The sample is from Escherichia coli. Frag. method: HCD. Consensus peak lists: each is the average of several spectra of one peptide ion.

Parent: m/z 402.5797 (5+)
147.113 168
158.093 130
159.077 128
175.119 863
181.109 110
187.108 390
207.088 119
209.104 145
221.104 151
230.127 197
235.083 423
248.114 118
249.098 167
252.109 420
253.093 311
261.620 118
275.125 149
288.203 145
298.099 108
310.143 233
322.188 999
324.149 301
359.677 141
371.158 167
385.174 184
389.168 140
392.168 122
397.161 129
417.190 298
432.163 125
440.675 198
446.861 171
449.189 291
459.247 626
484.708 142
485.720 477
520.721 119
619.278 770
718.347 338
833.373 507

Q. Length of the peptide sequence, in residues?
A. 16 residues in total.

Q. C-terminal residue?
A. Arginine, written R.

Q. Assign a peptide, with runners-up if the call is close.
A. NHHQHQDAAHDVC(cam)HFR - 0.99

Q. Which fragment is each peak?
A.
| m/z | ion |
|---|---|
| 158.093 | y(1)-NH3 |
| 175.119 | y(1) |
| 181.109 | int AH-CO |
| 209.104 | int AH |
| 230.127 | y(3)++ |
| 235.083 | b(2)-NH3 |
| 252.109 | b(2) |
| 253.093 | int HD |
| 275.125 | int HH |
| 298.099 | int C(cam)H |
| 310.143 | y(4)++ |
| 322.188 | y(2) |
| 324.149 | y(7)+++ |
| 359.677 | y(5)++ |
| 371.158 | b(3)-H2O |
| 389.168 | b(3) |
| 397.161 | int VC(cam)H |
| 417.190 | y(6)++ |
| 440.675 | b(7)-NH3++ |
| 449.189 | b(7)++ |
| 459.247 | y(3) |
| 484.708 | b(8)++ |
| 485.720 | y(7)++ |
| 619.278 | y(4) |
| 718.347 | y(5) |
| 833.373 | y(6) |